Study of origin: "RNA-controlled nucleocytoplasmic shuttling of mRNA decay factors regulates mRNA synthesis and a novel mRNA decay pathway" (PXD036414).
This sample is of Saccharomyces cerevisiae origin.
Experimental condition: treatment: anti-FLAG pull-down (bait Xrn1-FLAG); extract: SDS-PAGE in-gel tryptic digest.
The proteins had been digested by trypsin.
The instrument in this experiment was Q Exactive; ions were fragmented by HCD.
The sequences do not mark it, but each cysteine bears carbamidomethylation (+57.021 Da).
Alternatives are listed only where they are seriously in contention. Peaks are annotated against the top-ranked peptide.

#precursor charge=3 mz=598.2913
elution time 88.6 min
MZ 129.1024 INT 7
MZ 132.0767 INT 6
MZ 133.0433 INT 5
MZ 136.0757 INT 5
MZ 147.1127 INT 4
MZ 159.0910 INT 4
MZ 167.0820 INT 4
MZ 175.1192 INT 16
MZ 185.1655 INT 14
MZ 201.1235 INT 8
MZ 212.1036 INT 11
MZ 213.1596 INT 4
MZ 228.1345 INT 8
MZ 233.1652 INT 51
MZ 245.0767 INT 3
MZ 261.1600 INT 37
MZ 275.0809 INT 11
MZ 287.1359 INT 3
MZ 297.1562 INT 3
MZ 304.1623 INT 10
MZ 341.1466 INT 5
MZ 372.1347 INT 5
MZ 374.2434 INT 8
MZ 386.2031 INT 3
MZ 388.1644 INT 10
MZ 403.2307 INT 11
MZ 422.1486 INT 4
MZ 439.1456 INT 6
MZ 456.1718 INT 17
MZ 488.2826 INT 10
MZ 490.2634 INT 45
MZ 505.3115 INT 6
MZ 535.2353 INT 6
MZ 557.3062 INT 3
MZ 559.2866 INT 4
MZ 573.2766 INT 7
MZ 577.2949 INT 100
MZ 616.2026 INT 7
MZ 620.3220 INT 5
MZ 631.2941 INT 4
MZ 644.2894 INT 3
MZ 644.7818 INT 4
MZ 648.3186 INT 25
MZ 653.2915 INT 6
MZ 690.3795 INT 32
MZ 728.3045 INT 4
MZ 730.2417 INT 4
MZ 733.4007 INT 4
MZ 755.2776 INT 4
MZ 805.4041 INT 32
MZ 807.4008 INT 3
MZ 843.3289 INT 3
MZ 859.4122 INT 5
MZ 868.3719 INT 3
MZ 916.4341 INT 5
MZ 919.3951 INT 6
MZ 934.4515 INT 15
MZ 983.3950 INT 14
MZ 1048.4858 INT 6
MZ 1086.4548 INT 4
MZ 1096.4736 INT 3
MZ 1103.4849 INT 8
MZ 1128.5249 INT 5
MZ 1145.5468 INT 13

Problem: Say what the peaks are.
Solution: y_1 +R 175.1192, y_2 +E 304.1623, y_3 +V 403.2307, y_4 +S 490.2634, y_5 +S 577.2949, y_6 +L 690.3795, y_7 +D 805.4041, y_8 +E 934.4515, y_9 +N 1048.4858, y_10 +P 1145.5468, y_10^2+ 573.2766, y_11^2+ +C 653.2915, b_2 +FI 261.1600, b_3 +I 374.2434, b_4 +N 488.2826, b_5 +C 648.3186, b_7 +PN 859.4122, b_9 +ED 1103.4849, y_2-NH3 287.1359, y_3-NH3 386.2031, y_5-H2O 559.2866, y_8-H2O 916.4341, y_10-NH3 1128.5249, y_11-H2O^2+ 644.2894, y_11-NH3^2+ 644.7818, b_5-NH3 631.2941, b_9-NH3 1086.4548, a_2 233.1652, a_5 620.3220, LS internal 201.1235, PN internal 212.1036, IN internal 228.1345, ED internal 245.0767, NC internal 275.0809, PNE internal 341.1466, NCP internal 372.1347, INC internal 388.1644, PNED internal 456.1718, immonium C(cam) 133.0433

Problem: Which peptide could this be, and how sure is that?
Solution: FIINCPNEDLSSVER, very high, 99%